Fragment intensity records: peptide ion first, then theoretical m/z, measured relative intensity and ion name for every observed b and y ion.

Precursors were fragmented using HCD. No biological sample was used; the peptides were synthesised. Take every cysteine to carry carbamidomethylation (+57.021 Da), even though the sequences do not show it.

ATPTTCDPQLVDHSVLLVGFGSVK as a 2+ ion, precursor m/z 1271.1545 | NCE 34
147.113   13 y1+
173.092   6 b2+
246.181   12 y2+
333.213   11 y3+
390.235   29 y4+
537.303   19 y5+
594.325   100 y6+
693.393   38 y7+
747.298   9 b7+
785.454   6 y15++
806.477   21 y8+
898.009   54 y17++
919.561   21 y9+
1018.630   9 y10+
1035.538   6 y19++
1086.062   6 y20++
1105.662   29 y11+
1185.112   21 y22++
1242.720   34 y12+
1357.747   34 y13+
1456.816   21 y14+
1569.900   12 y15+
1735.832   8 b16+
1795.011   46 y17+

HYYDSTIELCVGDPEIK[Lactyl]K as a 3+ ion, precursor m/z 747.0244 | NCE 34
147.113   11 y1+
301.130   17 b2+
343.708   7 y5++
347.229   45 y2+
440.695   4 b7++
460.313   21 y3+
464.193   5 b3+
479.266   1 y8++
505.217   4 b8++
561.759   1 b9++
579.220   12 b4+
589.356   3 y4+
666.252   6 b5+
686.408   100 y5+
767.299   32 b6+
801.435   9 y6+
858.457   53 y7+
880.384   29 b7+
957.525   25 y8+
1009.426   60 b8+
1122.510   16 b9+
1438.631   1 b12+

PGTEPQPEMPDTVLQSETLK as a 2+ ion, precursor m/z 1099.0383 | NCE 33
155.081   18 b2+
256.129   50 b3+
385.172   98 b4+
577.319   33 y5+
610.283   58 b6+
794.400   53 y14++
818.462   22 y7+
967.419   28 b9+
1018.578   26 y9+
1230.658   92 y11+
1361.698   24 y12+
1587.793   100 y14+

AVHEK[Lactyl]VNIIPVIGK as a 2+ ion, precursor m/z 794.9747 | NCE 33
147.113   20 y1+
171.113   3 b2+
204.134   52 y2+
308.172   36 b3+
317.218   63 y3+
416.287   4 y4+
425.725   8 b7++
437.214   19 b4+
482.267   12 b8++
513.340   100 y5+
538.809   7 b9++
626.424   8 y6+
637.330   35 b5+
709.922   19 y12++
736.399   38 b6+
739.508   3 y7+
850.442   44 b7+
853.551   11 y8+
952.619   9 y9+
963.526   74 b8+
1076.610   52 b9+
1152.735   7 y10+
1272.731   8 b11+
1281.778   9 y11+

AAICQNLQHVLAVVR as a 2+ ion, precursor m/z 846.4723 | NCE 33
143.081   16 b2+
175.119   55 y1+
256.166   22 b3+
274.187   26 y2+
373.256   23 y3+
416.196   11 b4+
444.293   49 y4+
544.255   7 b5+
557.377   61 y5+
656.445   47 y6+
658.298   10 b6+
718.893   41 y12++
771.382   13 b7+
775.435   20 y13++
793.504   100 y7+
810.954   9 y14++
921.563   84 y8+
1034.647   55 y9+
1036.499   18 b9+
1135.568   16 b10+
1148.690   77 y10+
1248.652   9 b11+
1276.748   39 y11+
1418.757   9 b13+
1436.779   59 y12+